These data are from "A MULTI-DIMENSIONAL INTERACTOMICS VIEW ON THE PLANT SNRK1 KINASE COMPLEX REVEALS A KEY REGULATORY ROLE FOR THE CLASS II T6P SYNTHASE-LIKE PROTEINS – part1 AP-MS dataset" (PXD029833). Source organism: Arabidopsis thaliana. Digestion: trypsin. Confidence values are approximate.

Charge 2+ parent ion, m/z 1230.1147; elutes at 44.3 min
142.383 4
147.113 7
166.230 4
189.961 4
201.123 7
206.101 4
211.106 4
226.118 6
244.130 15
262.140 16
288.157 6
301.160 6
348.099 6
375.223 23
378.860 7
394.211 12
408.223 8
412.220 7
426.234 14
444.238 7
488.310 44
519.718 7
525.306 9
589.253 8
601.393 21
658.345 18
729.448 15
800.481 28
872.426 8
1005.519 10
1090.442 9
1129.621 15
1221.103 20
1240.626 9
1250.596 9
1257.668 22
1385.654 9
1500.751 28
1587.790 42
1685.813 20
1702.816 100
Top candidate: VGSLSVDVDSNEQDDVAQILLDK
P(correct): 0.99
PTMs: none; Share of listed intensity explained: 81%; Backbone bonds with an ion: 15 of 22; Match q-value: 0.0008; Source protein: Probable alpha,alpha-trehalose-phosphate synthase [UDP-forming] 7 (TPS7, Q9LMI0); Protein positions: 105-127; Neutral mass: 2458.215 Da; Cleavage: one end was not made by the enzyme
Annotated peaks: [(1702.816, "y15+"), (488.310, "y4+"), (1587.790, "y14+"), (1500.751, "y13+"), (800.481, "y7+"), (375.223, "y3+"), (1257.668, "y11+"), (601.393, "y5+"), (1685.813, "y15-NH3+"), (1221.103, "precursor-H2O++"), (658.345, "b7+"), (262.140, "y2+"), (244.130, "b3+"), (1129.621, "y10+"), (729.448, "y6+"), (426.234, "b5-H2O+"), (525.306, "b6-H2O+"), (1240.626, "y11-NH3+"), (872.426, "b9+"), (147.113, "y1+"), (444.238, "b5+"), (201.123, "int(SL)"), (288.157, "int(SLS)"), (226.118, "b3-H2O+")]